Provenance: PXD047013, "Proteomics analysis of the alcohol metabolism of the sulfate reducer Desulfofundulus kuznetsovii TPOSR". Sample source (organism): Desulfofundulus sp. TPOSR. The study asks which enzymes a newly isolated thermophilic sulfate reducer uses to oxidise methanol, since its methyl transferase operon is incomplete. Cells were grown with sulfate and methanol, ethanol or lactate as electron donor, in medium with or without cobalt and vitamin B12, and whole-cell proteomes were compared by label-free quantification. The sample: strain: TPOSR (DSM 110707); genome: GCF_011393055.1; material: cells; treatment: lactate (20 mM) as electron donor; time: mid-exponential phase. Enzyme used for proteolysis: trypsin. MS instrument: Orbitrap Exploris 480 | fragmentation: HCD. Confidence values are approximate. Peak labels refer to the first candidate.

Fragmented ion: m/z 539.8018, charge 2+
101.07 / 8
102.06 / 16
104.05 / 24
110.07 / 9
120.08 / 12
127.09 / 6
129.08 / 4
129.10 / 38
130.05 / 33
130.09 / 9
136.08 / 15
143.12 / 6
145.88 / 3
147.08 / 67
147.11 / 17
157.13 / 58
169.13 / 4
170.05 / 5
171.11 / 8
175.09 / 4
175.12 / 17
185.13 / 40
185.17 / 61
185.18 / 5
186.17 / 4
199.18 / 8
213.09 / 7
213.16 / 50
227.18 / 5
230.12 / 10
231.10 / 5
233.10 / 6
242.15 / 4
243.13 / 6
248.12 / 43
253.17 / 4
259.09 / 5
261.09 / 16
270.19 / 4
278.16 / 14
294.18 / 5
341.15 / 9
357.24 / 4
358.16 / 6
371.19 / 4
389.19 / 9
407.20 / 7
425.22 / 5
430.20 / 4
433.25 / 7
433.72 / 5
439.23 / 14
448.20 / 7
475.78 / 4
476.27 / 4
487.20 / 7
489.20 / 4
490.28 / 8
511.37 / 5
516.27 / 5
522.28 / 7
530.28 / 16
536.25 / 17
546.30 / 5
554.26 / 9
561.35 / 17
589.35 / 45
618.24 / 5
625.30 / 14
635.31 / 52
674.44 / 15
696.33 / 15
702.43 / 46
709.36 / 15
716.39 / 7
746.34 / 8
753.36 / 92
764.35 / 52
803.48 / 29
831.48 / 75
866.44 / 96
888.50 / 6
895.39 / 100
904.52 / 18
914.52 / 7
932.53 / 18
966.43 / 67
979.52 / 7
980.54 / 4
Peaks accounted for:
mz,ion
147.08,y1
248.12,y2
270.19,b2
433.25,b3
490.28,b4
589.35,b5
702.43,b6
831.48,b7
932.53,b8
130.05,y1-NH3
230.12,y2-H2O
231.10,y2-NH3
253.17,b2-NH3
561.35,a5
674.44,a6
803.48,a7
904.52,a8
101.07,imm. Q
102.06,imm. E
136.08,imm. Y
Peptide candidates:
#1 RIYGVLETQ, almost certain
Formula: C48H79N13O15; Error: +6.7 ppm; Backbone bonds with an ion: 7 of 8; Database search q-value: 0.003; Source protein: Small ribosomal subunit protein uS4 (rpsD, A0A1M6GAD1); Residues: 65-73; Specificity: one end was not made by the enzyme; Residues whose order the peaks leave open: R1-I2